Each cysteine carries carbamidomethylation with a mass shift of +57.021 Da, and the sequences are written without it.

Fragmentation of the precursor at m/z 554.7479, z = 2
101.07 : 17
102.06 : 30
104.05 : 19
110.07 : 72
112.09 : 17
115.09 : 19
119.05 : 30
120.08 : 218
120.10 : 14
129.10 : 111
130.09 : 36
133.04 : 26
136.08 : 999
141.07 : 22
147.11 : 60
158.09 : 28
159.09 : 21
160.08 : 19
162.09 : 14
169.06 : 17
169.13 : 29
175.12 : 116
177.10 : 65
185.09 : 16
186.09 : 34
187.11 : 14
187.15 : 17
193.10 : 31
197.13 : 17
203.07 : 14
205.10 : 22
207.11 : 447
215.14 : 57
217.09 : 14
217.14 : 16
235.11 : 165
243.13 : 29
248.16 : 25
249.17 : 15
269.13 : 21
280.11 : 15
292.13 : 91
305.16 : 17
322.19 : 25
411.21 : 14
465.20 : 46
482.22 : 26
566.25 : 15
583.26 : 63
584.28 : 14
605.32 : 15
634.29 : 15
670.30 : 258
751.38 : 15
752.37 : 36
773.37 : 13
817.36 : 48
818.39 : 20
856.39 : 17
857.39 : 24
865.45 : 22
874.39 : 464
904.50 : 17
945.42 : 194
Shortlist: {"YAGFSTCFR": "99%"}
Formula: C50H69N13O14S
Precursor error: +0.4 ppm
Bonds covered: 8 of 8
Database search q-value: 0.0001
Protein: Serine--tRNA ligase, cytoplasmic (Sars1, Q6P799)
Species: Rattus norvegicus
Measured neutral mass: 1107.481 Da
Explained peaks: 136.08: Y immonium, 874.39: y7, 207.11: a2, 670.30: y5, 120.08: F immonium, 945.42: y8, 235.11: b2, 175.12: y1, 292.13: b3, 583.26: y4, 817.36: y6, 465.20: y3-17, 158.09: y1-17, 482.22: y3, 133.04: C(cam) immonium, 322.19: y2, 305.16: y2-17, 112.09: R-17 immonium

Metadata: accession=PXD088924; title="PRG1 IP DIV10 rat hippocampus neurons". The sample derives from Rattus norvegicus. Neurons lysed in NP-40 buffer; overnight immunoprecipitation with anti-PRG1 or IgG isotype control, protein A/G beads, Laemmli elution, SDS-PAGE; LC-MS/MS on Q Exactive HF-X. Experimental condition: material: primary hippocampal neurons, immunoprecipitate; time: 10 days in vitro. The proteins had been digested by trypsin. MS/MS acquired on Q Exactive HF-X. Fragments with a clear isotope pattern were recalculated as singly charged ions.